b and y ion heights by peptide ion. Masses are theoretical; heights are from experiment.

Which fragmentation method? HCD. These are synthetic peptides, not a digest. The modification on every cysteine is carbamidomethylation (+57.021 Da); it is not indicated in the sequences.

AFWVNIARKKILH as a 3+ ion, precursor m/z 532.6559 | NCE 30
156.077 17 y1
219.113 11 b2
269.161 5 y2
382.245 2 y3
405.192 3 b3
433.290 1 y7++
546.854 21 y9++
596.388 43 y10++
689.427 100 y11++
762.962 8 y12++
865.573 1 y7
1092.700 2 y9

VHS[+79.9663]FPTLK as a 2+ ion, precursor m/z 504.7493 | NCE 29
147.113 21 y1
237.135 41 b2
260.197 9 y2
361.245 2 y3
375.155 1 b6++
404.133 2 b3
455.215 100 y7++
458.297 17 y4
551.201 2 b4
605.366 11 y5
749.302 3 b6
772.364 22 y6
862.386 2 b7

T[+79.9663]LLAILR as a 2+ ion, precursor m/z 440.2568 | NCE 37
175.119 27 y1
288.203 9 y2
295.105 1 b2
401.287 18 y3
472.324 100 y4
585.408 81 y5
698.492 36 y6

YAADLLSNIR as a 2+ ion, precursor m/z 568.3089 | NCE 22
175.119 7 y1
235.108 86 b2
288.203 5 y2
306.145 21 b3
402.246 10 y3
421.172 26 b4
451.259 10 y8++
486.777 2 y9++
489.278 64 y4
534.256 26 b5
602.362 74 y5
647.340 19 b6
715.446 31 y6
734.372 2 b7
830.473 40 y7
901.510 100 y8
972.547 17 y9

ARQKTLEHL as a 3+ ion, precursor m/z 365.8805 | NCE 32
132.102 25 y1
228.146 49 b2
242.653 2 b4++
256.147 2 y4++
269.161 100 y2
293.177 15 b5++
349.719 4 b6++
356.204 29 b3
398.203 31 y3
414.240 4 b7++
482.770 25 b8++
484.299 58 b4
511.287 26 y4
585.347 6 b5
612.335 15 y5
698.431 4 b6
827.473 14 b7

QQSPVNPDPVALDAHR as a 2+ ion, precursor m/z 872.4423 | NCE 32
175.119 14 y1
257.124 11 b2
312.178 7 y2
344.156 12 b3
383.215 23 y3
439.746 3 y8++
498.242 8 y4
602.807 5 y11++
611.326 5 y5
682.363 11 y6
700.868 4 y13++
744.384 5 y14++
878.484 100 y8
993.511 5 y9
1090.564 66 y10
1204.607 19 y11
1303.675 4 y12
1400.728 19 y13
1487.760 7 y14

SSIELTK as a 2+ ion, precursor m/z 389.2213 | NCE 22
147.113 7 y1
175.071 44 b2
248.160 10 y2
288.155 3 b3
302.189 16 y5++
345.705 6 y6++
361.245 14 y3
417.198 3 b4
490.287 50 y4
530.282 1 b5
603.371 100 y5
690.403 28 y6

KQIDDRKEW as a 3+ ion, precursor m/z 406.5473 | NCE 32
205.097 58 y1
257.161 8 b2
309.672 31 y4++
367.185 100 y5++
370.245 5 b3
378.704 5 b6++
424.698 19 y6++
442.751 5 b7++
462.235 4 y3
481.241 25 y7++
485.272 17 b4
507.272 7 b8++
545.270 10 y8++
600.299 4 b5
618.336 18 y4
733.363 31 y5
756.400 14 b6
848.390 99 y6
961.474 13 y7

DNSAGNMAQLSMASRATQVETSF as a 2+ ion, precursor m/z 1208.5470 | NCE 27
166.086 11 y1
230.077 22 b2
253.118 56 y2
317.109 22 b3
354.166 33 y3
483.209 33 y4
559.211 22 b6
582.277 44 y5
690.251 56 b7
710.336 22 y6
761.288 22 b8
889.347 33 b9
917.912 44 b18++
967.446 22 b19++
1002.431 56 b10
1031.968 44 b20++
1038.521 33 y9
1082.491 22 b21++
1089.463 22 b11
1125.553 100 y10
1196.591 67 y11
1414.663 67 y13

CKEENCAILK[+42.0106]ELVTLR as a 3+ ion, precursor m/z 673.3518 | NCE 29
175.119 19 y1
288.203 15 y2
289.133 4 b2
389.251 41 y3
411.149 23 b6++
418.175 3 b3
446.668 25 b7++
450.779 15 y7++
488.319 49 y4
503.210 9 b8++
507.321 18 y8++
547.218 3 b4
563.863 4 y9++
601.403 51 y5
644.805 4 b10++
709.326 10 b11++
730.446 100 y6
892.329 40 b7
900.551 79 y7
1005.413 36 b8
1013.635 78 y8
1118.497 20 b9
1126.719 17 y9

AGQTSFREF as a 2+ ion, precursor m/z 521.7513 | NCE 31
129.066 23 b2
166.086 16 y1
257.124 21 b3
343.169 7 y5++
358.172 8 b4
451.230 22 y3
598.298 36 y4
685.330 73 y5
748.374 3 b7
786.378 100 y6
877.416 5 b8
914.437 5 y7
971.458 9 y8

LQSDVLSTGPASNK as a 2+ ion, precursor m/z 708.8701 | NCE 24
147.113 2 y1
242.150 71 b2
261.156 6 y2
329.182 9 b3
348.188 7 y3
444.209 12 b4
516.278 11 y5
543.277 20 b5
573.299 27 y6
588.299 1 y12++
652.328 9 y13++
656.361 13 b6
674.347 21 y7
743.393 3 b7
761.379 63 y8
844.441 3 b8
874.463 57 y9
901.463 2 b9
973.531 14 y10
1069.552 2 b11
1088.558 14 y11
1156.584 1 b12
1175.590 100 y12

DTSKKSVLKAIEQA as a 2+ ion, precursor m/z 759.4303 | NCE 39
217.082 72 b2
218.114 100 y2
304.114 11 b3
347.156 25 y3
432.209 25 b4
494.295 31 b9++
529.814 81 b10++
560.304 58 b5
586.356 14 b11++
647.336 44 b6
650.877 8 b12++
651.393 11 y12++
659.372 42 y6
746.404 50 b7
772.456 19 y7
859.488 69 b8
958.557 11 y9
987.583 22 b9
1058.620 33 b10
1086.652 14 y10
1171.704 14 b11